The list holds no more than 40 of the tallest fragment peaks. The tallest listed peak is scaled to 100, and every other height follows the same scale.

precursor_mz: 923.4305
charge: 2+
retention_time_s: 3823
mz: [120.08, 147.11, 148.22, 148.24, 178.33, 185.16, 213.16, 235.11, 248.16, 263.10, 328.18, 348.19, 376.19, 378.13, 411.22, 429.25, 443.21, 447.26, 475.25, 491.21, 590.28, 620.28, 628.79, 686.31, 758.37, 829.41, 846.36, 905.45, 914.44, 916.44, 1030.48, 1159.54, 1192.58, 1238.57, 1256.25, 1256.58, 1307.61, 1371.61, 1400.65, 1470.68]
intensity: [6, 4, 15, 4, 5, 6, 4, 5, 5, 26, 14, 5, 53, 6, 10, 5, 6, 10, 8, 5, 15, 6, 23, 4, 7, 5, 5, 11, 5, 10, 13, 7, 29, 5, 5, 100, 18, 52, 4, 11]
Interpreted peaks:
* 147.11 = y1 +K
* 248.16 = y2 +T
* 411.22 = y3 +Y
* 758.37 = y6 +TM[Oxidation]V
* 829.41 = y7 +A
* 916.44 = y8 +S
* 1030.48 = y9 +N
* 1256.58 = y11 +PE
* 628.79 = y11++
* 1371.61 = y12 +D
* 686.31 = y12++
* 1470.68 = y13 +V
* 263.10 = b2 +FD
* 376.19 = b3 +L
* 475.25 = b4 +V
* 590.28 = b5 +D
* 1192.58 = y11-CH4SO
* 1238.57 = y11-H2O
* 620.28 = y11-NH3++
* 1307.61 = y12-CH4SO
* 235.11 = a2
* 348.19 = a3
* 447.26 = a4
* 185.16 = internal LV-CO
* 213.16 = internal LV
* 328.18 = internal DLV
* 443.21 = internal DLVD
* 120.08 = imm(F)
Sequence: FDLVDPENSATM[Oxidation]VYTK, 99%
Precursor mass error: -2.0 ppm
Explained intensity: 86%
Backbone bonds with an ion: 11 of 15
Residues whose order the peaks leave open: F1-D2, P6-E7, T11-V13

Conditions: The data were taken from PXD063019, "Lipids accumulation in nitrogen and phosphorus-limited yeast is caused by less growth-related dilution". Organisms in this study: Yarrowia lipolytica and Rhodotorula toruloides. Recorded for this sample: strain: IFO0880; material: cells; method: label-free data-dependent acquisition, Orbitrap Fusion Lumos. Protease: trypsin. Method used for fragmentation: HCD.